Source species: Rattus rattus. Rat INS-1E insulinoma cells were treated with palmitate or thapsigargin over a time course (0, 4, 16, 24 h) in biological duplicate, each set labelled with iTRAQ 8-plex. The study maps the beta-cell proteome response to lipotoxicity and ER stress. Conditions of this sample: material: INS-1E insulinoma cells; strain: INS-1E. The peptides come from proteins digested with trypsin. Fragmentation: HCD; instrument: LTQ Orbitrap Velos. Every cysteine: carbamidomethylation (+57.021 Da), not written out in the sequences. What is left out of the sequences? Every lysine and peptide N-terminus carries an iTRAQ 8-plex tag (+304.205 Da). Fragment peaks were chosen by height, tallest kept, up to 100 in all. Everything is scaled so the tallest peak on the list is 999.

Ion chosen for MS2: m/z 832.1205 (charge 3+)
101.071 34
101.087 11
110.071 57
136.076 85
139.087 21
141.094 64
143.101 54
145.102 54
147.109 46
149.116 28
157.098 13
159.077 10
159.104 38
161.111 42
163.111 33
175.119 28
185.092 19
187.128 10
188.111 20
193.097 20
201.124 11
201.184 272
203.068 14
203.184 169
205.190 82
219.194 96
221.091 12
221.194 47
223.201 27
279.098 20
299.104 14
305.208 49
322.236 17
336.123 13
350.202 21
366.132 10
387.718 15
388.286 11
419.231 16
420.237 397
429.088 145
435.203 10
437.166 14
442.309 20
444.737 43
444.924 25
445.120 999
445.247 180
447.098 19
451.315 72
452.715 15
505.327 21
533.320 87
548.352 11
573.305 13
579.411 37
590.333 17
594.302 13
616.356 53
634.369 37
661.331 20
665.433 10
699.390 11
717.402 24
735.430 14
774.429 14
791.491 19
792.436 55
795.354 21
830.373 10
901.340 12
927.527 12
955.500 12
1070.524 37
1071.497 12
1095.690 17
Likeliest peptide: DLTTGYDSNQPDKK
Confidence in the match: very high, 99%
Modifications: only the fixed ones | Calculated monoisotopic mass: 2493.3479 Da | Matched intensity: 26% | Backbone bonds with an ion: 9 of 13 | Residues the ladder does not order: T4-G5, S8-Q10, P11-D12
Labelled peaks:
101.071 imm. Q
136.076 imm. Y
305.208 whole tag
336.123 internal GYD
366.132 internal YDS
420.237 b1+
437.166 internal TGYD
442.309 y2++
451.315 y1+
505.327 a2+
533.320 b2+
548.352 y4++
616.356 b3-H2O+
634.369 b3+
717.402 b4-H2O+
774.429 b5-H2O+
792.436 b5+
955.500 b6+
1070.524 b7+
1095.690 y4+